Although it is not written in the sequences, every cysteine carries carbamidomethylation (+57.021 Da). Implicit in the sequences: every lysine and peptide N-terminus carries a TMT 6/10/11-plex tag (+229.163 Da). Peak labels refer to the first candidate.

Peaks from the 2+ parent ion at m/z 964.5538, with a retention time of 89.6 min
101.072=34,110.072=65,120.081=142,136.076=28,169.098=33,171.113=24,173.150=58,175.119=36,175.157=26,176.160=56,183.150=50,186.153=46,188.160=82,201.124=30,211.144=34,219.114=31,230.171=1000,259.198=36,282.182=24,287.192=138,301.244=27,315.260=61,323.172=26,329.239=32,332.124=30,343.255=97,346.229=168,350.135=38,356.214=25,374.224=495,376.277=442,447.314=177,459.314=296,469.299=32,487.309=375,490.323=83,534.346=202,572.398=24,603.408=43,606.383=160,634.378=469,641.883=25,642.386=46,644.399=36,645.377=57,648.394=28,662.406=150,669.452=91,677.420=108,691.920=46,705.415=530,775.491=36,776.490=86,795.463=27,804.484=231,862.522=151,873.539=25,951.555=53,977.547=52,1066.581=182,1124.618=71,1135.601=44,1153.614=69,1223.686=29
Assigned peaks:
ion	m/z
y1 +K	376.277
y2 +A	447.314
y3 +S	534.346
y4 +Q	662.406
y5 +I	775.491
y6 +S	862.522
y7 +D	977.547
y8 +F	1124.618
y9 +V	1223.686
b1 +G	287.192
b2 +S	374.224
b3 +I	487.309
b4 +F	634.378
b5 +A	705.415
b6 +V	804.484
b7 +F	951.555
b8 +D	1066.581
b9 +S	1153.614
y4-H2O	644.399
y4-NH3	645.377
b2-H2O	356.214
b3-H2O	469.299
b9-H2O	1135.601
a1	259.198
a2	346.229
a3	459.314
a4	606.383
a5	677.420
a6	776.490
int AV	171.113
int SI	201.124
int FA	219.114
int FDS-H2O	332.124
int FDS	350.135
Q immonium	101.072
F immonium	120.081
tag ion	230.171
ID: GSIFAVFDSIQSAK
ID confidence: 99%
Not ruled out: n/a
Elemental formula: C83[13C]8H144N18[15N]2O25 | Mass error: +5.7 ppm | Backbone bonds with an ion: 13 of 13 | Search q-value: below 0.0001 | Protein match: Lupus La protein homolog (Ssb, P32067) | Residues: 152-165 | Residues whose order the peaks leave open: none

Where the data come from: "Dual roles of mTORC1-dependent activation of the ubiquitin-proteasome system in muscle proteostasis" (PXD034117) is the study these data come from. Organism: Mus musculus. Recorded for this sample: material: skeletal muscle. The digest was prepared with trypsin. What were the spectra measured on? Q Exactive HF.